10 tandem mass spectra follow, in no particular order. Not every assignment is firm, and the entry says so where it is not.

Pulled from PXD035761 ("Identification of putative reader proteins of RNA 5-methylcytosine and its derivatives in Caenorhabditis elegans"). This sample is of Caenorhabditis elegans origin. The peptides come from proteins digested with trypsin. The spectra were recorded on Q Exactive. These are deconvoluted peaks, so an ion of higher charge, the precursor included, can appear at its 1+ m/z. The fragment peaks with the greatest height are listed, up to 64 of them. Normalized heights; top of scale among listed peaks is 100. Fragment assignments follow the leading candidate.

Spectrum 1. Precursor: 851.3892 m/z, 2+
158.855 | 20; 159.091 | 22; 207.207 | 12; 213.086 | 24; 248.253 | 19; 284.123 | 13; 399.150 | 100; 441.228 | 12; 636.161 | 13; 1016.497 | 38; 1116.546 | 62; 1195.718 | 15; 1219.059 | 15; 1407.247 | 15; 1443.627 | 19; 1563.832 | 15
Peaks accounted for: 159.09 = W immonium, 213.09 = b2, 284.12 = b3, 399.15 = b4, 1016.50 = y8
Candidates:
* [+26.0157]-EGADWTDQQDLELR (40%)

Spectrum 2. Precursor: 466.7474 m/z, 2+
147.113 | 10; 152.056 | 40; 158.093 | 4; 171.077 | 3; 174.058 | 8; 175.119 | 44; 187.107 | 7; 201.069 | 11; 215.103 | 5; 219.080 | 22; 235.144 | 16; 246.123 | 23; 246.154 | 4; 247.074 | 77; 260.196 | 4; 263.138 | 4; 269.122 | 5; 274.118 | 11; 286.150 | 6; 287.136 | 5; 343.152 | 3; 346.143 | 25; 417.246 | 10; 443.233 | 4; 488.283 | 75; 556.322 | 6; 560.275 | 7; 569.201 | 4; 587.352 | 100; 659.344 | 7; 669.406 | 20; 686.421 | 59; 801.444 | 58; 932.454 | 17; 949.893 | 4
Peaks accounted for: 158.09 = y1-NH3, 175.12 = y1, 187.11 = internal DV-CO, 215.10 = internal DV, 219.08 = a2, 247.07 = b2, 286.15 = y2-H2O, 287.14 = y2-NH3, 346.14 = b3, 417.25 = y3, 488.28 = y4, 587.35 = y5, 686.42 = y6, 801.44 = y7
Candidates:
* MDVVAIER (99%)
Mods: none
Cleavages seen: 6 of 7
Specificity: one end was not made by the enzyme

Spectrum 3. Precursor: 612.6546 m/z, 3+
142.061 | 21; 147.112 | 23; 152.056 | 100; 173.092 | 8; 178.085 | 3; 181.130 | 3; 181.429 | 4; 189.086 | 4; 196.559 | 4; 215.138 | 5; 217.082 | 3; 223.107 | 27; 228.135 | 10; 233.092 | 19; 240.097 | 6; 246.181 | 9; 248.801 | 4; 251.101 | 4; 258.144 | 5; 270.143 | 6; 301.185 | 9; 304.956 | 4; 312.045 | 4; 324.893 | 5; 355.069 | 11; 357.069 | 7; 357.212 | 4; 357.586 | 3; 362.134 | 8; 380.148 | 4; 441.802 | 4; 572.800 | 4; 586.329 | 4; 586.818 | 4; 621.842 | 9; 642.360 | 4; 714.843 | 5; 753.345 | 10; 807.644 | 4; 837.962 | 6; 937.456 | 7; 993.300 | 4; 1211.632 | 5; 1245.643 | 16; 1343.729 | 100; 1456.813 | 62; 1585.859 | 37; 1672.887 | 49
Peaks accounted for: 147.11 = y1, 173.09 = internal TA, 189.09 = internal SE-CO, 215.14 = internal IT, 217.08 = internal SE, 223.11 = a2, 233.09 = b2-H2O, 246.18 = y2, 251.10 = b2, 258.14 = internal SGL, 357.21 = y3-H2O, 362.13 = b3-H2O, 380.15 = b3, 586.33 = y11^2, 621.84 = y12^2, 1343.73 = y13, 1456.81 = y14, 1585.86 = y15, 1672.89 = y16
Candidates:
* YSEITASGLRPTGQEVK (99%)
Mods: none
Cleavages seen: 8 of 16
Specificity: one end was not made by the enzyme

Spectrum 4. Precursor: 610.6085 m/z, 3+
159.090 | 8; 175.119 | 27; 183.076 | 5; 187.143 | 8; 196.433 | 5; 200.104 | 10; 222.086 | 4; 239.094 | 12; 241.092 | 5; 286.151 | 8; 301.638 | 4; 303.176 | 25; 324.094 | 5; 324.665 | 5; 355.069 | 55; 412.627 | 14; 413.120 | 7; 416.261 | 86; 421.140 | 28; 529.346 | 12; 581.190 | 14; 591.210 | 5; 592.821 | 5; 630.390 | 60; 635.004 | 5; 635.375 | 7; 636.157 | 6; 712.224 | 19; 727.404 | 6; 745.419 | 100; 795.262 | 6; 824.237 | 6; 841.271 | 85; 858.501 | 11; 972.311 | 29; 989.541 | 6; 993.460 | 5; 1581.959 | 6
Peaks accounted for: 175.12 = y1, 183.08 = b2-NH3, 200.10 = b2, 286.15 = y2-NH3, 303.18 = y2, 416.26 = y3, 529.35 = y4, 581.19 = b5, 630.39 = y5, 712.22 = b6, 727.40 = y6-H2O, 745.42 = y6, 824.24 = b7-NH3, 841.27 = b7, 858.50 = y7, 972.31 = b8, 989.54 = y8
Candidates:
* AQQDNMEMLDTILQR + an aluminium ion in place of three protons (+23.958 Da) (site open) (90%)

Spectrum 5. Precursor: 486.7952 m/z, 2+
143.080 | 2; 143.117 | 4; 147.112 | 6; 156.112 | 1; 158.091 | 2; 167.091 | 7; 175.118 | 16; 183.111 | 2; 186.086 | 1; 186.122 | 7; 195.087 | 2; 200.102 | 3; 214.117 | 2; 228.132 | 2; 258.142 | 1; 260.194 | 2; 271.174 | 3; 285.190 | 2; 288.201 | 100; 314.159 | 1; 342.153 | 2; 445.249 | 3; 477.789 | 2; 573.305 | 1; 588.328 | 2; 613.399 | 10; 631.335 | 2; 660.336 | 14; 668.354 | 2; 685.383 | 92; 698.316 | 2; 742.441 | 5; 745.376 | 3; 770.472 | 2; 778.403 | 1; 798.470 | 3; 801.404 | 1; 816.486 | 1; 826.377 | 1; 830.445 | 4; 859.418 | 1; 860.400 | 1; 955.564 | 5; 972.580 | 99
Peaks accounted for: nothing assigned
Candidates: no confident match

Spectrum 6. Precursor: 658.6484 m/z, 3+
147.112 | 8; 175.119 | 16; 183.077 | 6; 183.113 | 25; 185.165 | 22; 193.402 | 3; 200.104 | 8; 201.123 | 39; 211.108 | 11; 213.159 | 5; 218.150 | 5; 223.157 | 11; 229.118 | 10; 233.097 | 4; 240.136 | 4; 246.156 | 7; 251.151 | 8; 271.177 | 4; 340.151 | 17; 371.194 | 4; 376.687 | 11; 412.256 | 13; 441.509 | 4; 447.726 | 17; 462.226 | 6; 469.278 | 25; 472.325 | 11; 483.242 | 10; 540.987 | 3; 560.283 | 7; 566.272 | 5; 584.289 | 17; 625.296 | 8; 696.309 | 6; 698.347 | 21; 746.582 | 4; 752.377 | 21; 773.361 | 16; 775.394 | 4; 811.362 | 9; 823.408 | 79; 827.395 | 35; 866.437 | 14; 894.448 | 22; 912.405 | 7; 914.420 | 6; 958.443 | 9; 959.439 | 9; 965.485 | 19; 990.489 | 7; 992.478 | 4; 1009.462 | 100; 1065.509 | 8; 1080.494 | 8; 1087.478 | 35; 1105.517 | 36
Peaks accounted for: 147.11 = y1, 240.14 = internal PAA, 340.15 = y6-NH3^2, 376.69 = b8^2, 447.73 = b10^2, 462.23 = y4, 483.24 = b11^2, 566.27 = b6-H2O, 584.29 = b6, 625.30 = y5, 752.38 = b8, 811.36 = y7, 823.41 = b9, 894.45 = b10, 912.41 = y8, 914.42 = b19^2, 965.49 = b11, 1009.46 = y9, 1080.49 = y10
Candidates:
* RAPN[+0.9840]GSPAAAAPTDAYNNSK (90%)
Mods: deamidation on N4
Cleavages seen: 10 of 19

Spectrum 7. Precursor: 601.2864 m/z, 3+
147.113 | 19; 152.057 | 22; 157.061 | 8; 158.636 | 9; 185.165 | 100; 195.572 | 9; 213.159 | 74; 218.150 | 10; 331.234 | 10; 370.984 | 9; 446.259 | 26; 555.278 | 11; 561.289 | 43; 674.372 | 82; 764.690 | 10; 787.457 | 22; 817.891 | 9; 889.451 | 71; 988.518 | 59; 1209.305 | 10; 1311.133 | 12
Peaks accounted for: 147.11 = y1, 218.15 = y2, 331.23 = y3, 446.26 = y4, 561.29 = y5, 674.37 = y6, 787.46 = y7
Candidates:
* GGDDNKSPDELIDDLAK (90%)
Mods: none
Cleavages seen: 7 of 16
Specificity: one end was not made by the enzyme

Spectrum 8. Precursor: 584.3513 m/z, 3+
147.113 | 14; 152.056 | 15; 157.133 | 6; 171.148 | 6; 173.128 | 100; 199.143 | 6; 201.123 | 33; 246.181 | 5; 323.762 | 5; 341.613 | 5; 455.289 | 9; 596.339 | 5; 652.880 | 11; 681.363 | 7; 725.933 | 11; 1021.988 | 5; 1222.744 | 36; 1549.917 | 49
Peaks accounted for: 147.11 = y1, 171.15 = internal VV-CO, 173.13 = a2, 199.14 = internal VV, 201.12 = b2, 246.18 = y2, 725.93 = y13^2, 1222.74 = y11, 1549.92 = y14
Candidates:
* TVVVEPHRLGGVFIVK isolated at M+1 (90%)
Mods: none
Cleavages seen: 5 of 15

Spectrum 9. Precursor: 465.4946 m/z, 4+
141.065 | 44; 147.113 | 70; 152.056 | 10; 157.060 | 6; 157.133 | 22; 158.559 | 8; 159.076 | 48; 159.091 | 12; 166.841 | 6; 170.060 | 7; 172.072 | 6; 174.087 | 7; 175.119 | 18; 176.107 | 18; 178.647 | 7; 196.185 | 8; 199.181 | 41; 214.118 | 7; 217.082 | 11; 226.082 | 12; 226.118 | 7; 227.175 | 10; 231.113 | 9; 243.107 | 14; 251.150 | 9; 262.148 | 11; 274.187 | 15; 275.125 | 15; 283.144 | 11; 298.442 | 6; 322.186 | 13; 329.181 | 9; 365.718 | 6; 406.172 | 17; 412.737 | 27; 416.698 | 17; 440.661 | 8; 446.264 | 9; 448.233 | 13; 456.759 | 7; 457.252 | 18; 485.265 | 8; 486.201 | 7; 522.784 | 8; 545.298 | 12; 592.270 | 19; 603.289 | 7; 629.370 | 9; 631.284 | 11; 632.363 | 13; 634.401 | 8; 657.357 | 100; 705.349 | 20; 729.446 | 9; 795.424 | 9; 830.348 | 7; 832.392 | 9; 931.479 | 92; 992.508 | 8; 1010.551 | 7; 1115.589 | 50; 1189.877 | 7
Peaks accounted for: 147.11 = y1, 226.08 = b2-NH3, 226.12 = internal PGA, 243.11 = b2, 322.19 = internal AIH, 329.18 = y6^2, 406.17 = b3, 446.26 = y4, 448.23 = internal HPNV, 485.27 = y14^3, 486.20 = b4-NH3, 522.78 = y9^2, 603.29 = a6, 631.28 = b6, 657.36 = y6, 931.48 = y8, 1115.59 = y10
Candidates:
* QNYPGAIAIHHPNVAEK (99%)
Mods: none
Cleavages seen: 9 of 16
Specificity: one end was not made by the enzyme

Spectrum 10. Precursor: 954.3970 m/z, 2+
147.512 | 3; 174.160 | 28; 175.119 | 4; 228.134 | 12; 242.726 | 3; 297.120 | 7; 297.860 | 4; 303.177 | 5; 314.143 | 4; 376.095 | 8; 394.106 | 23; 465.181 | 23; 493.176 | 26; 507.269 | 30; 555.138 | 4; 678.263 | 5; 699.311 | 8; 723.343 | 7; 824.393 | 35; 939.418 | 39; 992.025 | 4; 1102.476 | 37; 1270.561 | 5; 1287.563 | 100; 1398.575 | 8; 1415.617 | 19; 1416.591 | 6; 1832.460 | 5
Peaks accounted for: 175.12 = y1, 228.13 = internal VQ, 303.18 = y2, 314.14 = internal QGQ, 376.10 = b3-H2O, 394.11 = b3, 465.18 = a4, 493.18 = b4, 507.27 = y4, 678.26 = b6, 699.31 = y12-H2O^2, 723.34 = y6, 824.39 = y7, 939.42 = y8, 1102.48 = y9, 1287.56 = y11, 1398.58 = y12-NH3, 1415.62 = y12
Candidates:
* C[+39.9949]SYVQGQYDTSEGFQR (70%)